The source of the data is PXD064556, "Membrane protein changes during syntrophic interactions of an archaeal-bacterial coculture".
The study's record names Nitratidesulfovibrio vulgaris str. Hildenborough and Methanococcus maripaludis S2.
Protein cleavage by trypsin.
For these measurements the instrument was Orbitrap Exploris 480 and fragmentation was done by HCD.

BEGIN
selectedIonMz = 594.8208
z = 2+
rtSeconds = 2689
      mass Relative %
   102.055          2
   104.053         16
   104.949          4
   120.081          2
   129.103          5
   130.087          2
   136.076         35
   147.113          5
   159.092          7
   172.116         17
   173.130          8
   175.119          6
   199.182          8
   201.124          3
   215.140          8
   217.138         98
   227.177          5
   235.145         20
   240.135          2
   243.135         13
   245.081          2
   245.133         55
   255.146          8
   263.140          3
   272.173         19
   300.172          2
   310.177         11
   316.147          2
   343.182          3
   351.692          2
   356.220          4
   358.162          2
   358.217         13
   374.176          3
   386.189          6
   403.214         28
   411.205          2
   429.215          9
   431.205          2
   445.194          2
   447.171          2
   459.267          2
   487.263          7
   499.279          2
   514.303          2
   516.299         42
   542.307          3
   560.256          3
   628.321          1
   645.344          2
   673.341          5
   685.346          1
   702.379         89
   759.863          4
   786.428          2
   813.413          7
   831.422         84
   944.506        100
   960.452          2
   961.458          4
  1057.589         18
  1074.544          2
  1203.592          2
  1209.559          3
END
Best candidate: MLLEWIMPR 99%
Modifications: none
Formula: C55H89N13O12S2
Calculated monoisotopic mass: 1187.6195 Da
Mass error: +6.3 ppm
Intensity explained: 81%
Cleavages seen: 8 of 8
Protein's organism: Nitratidesulfovibrio vulgaris
Order taken from the database: none
Annotation:
175.119  y1
272.173  y2
403.214  y3
516.299  y4
702.379  y5
351.692  y5++
831.422  y6
944.506  y7
1057.589  y8
245.133  b2
358.217  b3
487.263  b4
673.341  b5
786.428  b6
255.146  y2-NH3
386.189  y3-NH3
685.346  y5-NH3
343.182  y5-NH3++
813.413  y6-H2O
217.138  a2
459.267  a4
645.344  a5
199.182  int LL-CO
215.140  int LE-CO
227.177  int LL
243.135  int LE
300.172  int WI
356.220  int LLE
411.205  int LEW-H2O
429.215  int LEW
560.256  int EWIM
102.055  imm(E)
104.053  imm(M)
159.092  imm(W)